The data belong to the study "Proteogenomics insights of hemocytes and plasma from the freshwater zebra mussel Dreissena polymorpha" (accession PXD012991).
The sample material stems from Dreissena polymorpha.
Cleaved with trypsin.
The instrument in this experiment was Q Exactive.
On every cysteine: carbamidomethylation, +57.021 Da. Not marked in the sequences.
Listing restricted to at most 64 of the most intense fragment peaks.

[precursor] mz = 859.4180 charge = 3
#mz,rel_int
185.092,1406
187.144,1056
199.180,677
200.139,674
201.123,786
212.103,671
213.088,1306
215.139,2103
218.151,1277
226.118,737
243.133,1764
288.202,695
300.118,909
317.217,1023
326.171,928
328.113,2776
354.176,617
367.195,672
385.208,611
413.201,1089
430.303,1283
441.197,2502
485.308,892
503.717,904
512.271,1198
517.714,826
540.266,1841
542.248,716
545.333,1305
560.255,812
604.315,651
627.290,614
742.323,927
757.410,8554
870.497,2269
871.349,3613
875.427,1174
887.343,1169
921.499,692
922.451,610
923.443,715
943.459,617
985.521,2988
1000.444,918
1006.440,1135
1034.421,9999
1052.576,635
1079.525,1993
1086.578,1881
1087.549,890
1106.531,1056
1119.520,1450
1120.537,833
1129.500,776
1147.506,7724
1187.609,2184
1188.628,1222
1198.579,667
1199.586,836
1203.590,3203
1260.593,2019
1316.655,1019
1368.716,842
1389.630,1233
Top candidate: FINHDDEYILETTDLPDDLVAK
Match confidence: secure
Other contenders: none
PTMs: none; Theoretical neutral mass: 2575.2330 Da; Precursor error: -0.3 ppm; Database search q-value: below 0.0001; Protein match: Uncharacterized protein (DPMN_131656, A0A9D4FRV3); Residues: 281-302; Protein's organism: Dreissena polymorpha
Assignments: internal PD-CO = 185.092; y2-H2O = 200.139; y2-NH3 = 201.123; internal PD = 213.088; internal LE-CO = 215.139; y2 = 218.151; internal LE = 243.133; y3 = 317.217; internal DLP = 326.171; internal PDD = 328.113; y4 = 430.303; internal DLPD = 441.197; b4 = 512.271; b8²⁺ = 517.714; internal PDDLV = 540.266; y5 = 545.333; b5 = 627.290; b6 = 742.323; y7 = 757.410; y8 = 870.497; b7 = 871.349; y9 = 985.521; b8 = 1034.421; y10 = 1086.578; b9-H2O = 1129.500; b9 = 1147.506; y11 = 1187.609; b10 = 1260.593; y12 = 1316.655; b11 = 1389.630